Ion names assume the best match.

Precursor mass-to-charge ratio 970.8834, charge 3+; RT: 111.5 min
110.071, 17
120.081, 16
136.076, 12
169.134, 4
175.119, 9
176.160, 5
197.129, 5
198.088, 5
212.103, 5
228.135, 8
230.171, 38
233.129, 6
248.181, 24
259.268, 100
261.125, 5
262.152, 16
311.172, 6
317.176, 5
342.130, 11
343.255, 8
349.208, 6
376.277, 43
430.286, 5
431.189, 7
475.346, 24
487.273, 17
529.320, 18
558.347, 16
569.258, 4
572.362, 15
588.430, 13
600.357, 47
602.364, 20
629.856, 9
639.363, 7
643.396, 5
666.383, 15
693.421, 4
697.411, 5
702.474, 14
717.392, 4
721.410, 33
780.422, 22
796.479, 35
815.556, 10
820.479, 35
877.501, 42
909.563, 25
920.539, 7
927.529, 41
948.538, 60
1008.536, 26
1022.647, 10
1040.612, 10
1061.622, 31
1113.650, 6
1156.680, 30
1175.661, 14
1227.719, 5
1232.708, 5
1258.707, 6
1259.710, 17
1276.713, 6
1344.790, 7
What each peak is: 376.28 [y1 +K(tmt)], 475.35 [y2 +V], 588.43 [y3 +L], 702.47 [y4 +N], 815.56 [y5 +L], 1156.68 [y8 +PED], 1227.72 [y9 +A], 343.26 [b1 +(tmt)-L], 430.29 [b2 +S], 558.35 [b3 +Q], 721.41 [b4 +Y], 820.48 [b5 +V], 877.50 [b6 +G], 948.54 [b7 +A], 1061.62 [b8 +L], 1175.66 [b9 +N], 1276.71 [b10 +T], 1258.71 [b10-H2O], 920.54 [a7], 228.14 [internal-LN], 261.13 [internal-IM(ox)], 342.13 [internal-PED], 569.26 [internal-PEDLN], 120.08 [immonium F], 136.08 [immonium Y], 230.17 [whole tag]
Best match: (tmt)-LSQYVGALNTIM(ox)FAPEDLNLVK(tmt) (strong)
Calculated mass: 2909.5978 Da
Bond coverage: 17 of 21
Observed mass: 2909.628 Da

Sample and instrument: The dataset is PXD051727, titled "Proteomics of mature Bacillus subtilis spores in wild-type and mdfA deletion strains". Sample origin: Bacillus subtilis PY79. Conditions of this sample: strain: PY79; material: mature spores; extract: high pH reversed-phase peptide fraction; fraction: 6. Proteolysis: trypsin. Source instrument: Orbitrap Fusion.